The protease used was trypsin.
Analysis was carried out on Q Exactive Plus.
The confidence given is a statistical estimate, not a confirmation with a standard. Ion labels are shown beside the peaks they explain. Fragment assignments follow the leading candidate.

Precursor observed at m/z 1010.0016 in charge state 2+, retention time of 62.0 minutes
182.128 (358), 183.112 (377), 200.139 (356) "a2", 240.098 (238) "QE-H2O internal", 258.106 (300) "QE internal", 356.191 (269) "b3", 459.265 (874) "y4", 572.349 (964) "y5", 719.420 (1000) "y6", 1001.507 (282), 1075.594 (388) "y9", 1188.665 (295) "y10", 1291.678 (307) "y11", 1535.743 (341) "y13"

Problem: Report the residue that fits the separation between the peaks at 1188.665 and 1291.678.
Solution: The spacing of 103.013 matches cysteine (C), whose residue mass is 103.009.

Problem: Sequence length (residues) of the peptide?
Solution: Its length is 17 residues.

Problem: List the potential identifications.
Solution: QVQQEDCIQEVFLGINR 99%

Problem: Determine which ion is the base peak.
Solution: The peak at m/z 719.420 is assigned to y6, which represents the last 6 residues (FLGINR), charge 1+.

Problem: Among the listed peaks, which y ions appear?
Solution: y4, y5, y6, y9, y10, y11 and y13.

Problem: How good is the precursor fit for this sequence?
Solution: Calc. m/z 1010.0018, error -0.2 ppm.